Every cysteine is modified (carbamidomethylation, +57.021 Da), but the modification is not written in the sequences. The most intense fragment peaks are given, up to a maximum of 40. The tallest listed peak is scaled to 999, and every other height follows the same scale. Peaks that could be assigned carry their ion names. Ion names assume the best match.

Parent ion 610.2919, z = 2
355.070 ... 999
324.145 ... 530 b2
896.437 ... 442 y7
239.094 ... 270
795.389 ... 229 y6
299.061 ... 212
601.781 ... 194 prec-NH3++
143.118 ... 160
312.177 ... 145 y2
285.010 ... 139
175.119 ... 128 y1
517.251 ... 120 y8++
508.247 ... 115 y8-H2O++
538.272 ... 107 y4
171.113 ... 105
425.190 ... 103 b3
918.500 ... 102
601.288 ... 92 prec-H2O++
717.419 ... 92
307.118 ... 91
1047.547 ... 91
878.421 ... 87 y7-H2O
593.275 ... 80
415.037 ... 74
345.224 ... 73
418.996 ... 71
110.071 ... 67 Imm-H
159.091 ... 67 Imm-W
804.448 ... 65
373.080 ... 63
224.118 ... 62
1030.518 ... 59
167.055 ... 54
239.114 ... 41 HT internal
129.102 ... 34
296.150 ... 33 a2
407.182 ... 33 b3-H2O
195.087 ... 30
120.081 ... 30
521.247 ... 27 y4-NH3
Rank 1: WHTWAPEHR
Estimated confidence: high, 99%
Mods: none | Calculated mass: 1218.5683 Da | Error: +0.8 ppm | Matched intensity: 46% | Bond coverage: 6 of 8 | Species: Homo sapiens | Measured neutral mass: 1218.569 Da

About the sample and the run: This one is from Homo sapiens. Fragmentation by HCD.